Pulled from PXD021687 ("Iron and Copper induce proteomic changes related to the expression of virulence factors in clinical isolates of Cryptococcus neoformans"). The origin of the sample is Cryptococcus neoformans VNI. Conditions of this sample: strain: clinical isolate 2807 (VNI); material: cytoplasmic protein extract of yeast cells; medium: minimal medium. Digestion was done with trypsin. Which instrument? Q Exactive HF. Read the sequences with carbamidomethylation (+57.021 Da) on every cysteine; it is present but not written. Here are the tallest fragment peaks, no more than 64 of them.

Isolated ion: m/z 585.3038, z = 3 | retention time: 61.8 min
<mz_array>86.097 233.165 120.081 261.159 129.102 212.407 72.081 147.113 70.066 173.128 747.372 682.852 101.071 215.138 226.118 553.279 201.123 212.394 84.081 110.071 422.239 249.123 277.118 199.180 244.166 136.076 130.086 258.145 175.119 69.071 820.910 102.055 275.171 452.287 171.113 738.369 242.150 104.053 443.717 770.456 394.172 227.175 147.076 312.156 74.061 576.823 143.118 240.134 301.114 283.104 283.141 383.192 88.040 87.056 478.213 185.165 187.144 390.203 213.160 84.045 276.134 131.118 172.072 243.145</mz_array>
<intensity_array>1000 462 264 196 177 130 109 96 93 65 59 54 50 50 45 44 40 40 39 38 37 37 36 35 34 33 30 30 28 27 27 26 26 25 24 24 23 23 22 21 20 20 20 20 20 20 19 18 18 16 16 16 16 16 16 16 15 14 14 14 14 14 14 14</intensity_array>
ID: IFEGNKPTNSIMFQK (99%)
PTMs: none
Theoretical neutral mass: 1752.8869 Da
Mass error: +1.5 ppm
Bonds covered: 7 of 14
Source protein: Glucose-6-phosphate isomerase (CNAG_03916, J9VJ43)
Organism: Cryptococcus neoformans
Residues whose order the peaks leave open: G4-I11
Labelled peaks: 147.11 y1, 74.06 y1^2, 275.17 y2, 422.24 y3, 553.28 y4, 682.85 y12^2, 747.37 y13^2, 820.91 y14^2, 261.16 b2, 390.20 b3, 129.10 y1-H2O, 130.09 y1-NH3, 258.15 y2-NH3, 738.37 y13-H2O^2, 233.17 a2, 172.07 int. GN, 173.13 int. SI-CO, 201.12 int. SI, 243.15 int. NK, 249.12 int. FE-CO, 276.13 int. FQ, 277.12 int. FE, 283.10 int. EGN-H2O, 301.11 int. EGN, 70.07 immonium P, 84.05 immonium E-H2O, 84.08 immonium K-NH3, 86.10 immonium L/I, 87.06 immonium N, 101.07 immonium Q, 102.06 immonium E, 104.05 immonium M, 120.08 immonium F